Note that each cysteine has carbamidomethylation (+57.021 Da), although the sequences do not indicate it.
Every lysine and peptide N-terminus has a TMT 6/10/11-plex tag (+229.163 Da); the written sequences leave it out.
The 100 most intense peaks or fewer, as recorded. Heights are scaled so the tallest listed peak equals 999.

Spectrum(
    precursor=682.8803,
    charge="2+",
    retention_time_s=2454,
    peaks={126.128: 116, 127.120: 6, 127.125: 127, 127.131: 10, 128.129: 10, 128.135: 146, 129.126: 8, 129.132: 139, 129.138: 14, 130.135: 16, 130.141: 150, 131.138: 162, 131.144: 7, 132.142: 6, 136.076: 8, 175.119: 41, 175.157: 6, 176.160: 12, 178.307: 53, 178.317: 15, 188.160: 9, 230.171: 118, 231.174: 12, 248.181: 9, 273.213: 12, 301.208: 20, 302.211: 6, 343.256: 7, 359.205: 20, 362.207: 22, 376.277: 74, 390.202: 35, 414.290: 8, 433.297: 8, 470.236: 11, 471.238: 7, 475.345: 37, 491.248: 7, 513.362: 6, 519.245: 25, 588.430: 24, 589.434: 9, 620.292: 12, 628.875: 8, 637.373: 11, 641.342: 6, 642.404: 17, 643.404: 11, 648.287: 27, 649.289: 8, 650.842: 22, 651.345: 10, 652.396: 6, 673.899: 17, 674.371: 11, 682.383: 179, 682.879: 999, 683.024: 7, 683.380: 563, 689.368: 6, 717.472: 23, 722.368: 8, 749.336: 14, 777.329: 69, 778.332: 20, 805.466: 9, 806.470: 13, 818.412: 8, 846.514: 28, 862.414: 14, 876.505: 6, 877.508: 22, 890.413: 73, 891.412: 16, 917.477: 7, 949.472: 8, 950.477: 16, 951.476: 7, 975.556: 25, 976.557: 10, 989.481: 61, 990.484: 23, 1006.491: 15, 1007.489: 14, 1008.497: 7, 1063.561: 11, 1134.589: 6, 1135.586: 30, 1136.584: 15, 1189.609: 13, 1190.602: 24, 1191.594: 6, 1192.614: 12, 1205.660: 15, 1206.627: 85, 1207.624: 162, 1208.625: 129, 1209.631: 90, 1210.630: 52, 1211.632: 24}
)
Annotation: 126.128 (reporter ion) | 127.120 (reporter ion) | 127.125 (reporter ion) | 127.131 (reporter ion) | 128.129 (reporter ion) | 128.135 (reporter ion) | 129.126 (reporter ion) | 129.132 (reporter ion) | 129.138 (reporter ion) | 130.135 (reporter ion) | 130.141 (reporter ion) | 131.138 (reporter ion) | 131.144 (reporter ion) | 132.142 (reporter ion isotope) | 230.171 (cleaved tag) | 231.174 (cleaved tag isotope) | 362.207 (a1+) | 376.277 (y1+) | 390.202 (b1+) | 475.345 (y2+) | 491.248 (a2+) | 519.245 (b2+) | 588.430 (y3+) | 589.434 (y3+ isotope) | 620.292 (a3+) | 648.287 (b3+) | 649.289 (b3+ isotope) | 674.371 (p-NH3++) | 682.879 (p++) | 683.380 (p++ isotope) | 717.472 (y4+) | 749.336 (a4+) | 777.329 (b4+) | 778.332 (b4+ isotope) | 846.514 (y5+) | 862.414 (a5+) | 890.413 (b5+) | 891.412 (b5+ isotope) | 975.556 (y6+) | 976.557 (y6+ isotope) | 989.481 (b6+) | 990.484 (b6+ isotope)
Candidate sequences:
- CEEELVK | 0.99
Mods: only the fixed ones; Explained intensity: 70%; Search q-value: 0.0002; Measured neutral mass: 1363.746 Da; Residues the ladder does not order: none
Probably mixed in: AIVEYAPSQR (2+, m/z 681.88): 175.119 (y1+) | 414.290 (b2+) | 513.362 (b3+) | 642.404 (b4+) | 805.466 (b5+) | 876.505 (b6+) | 949.472 (y8+)

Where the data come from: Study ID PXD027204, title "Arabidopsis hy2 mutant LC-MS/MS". Source organism: Arabidopsis thaliana. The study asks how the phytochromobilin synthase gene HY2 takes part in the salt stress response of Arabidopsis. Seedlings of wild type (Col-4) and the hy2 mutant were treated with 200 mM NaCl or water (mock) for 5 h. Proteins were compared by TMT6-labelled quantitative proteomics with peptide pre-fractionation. Seedlings lysed in urea/SDS buffer, FASP digestion, TMT6 labelling, offline pre-fractionation on Ultimate 3000, nano-LC-MS/MS on Orbitrap Fusion Lumos with EASY-nLC; Proteome Discoverer 2.1 and Scaffold Q+. Sample conditions: strain: Col-4; material: seedlings; genotype: wild type; medium: half-strength Murashige and Skoog, 1% sucrose, agar; fraction: 5. The proteins were cleaved with trypsin. Instrument = Orbitrap Fusion Lumos; fragmentation = HCD.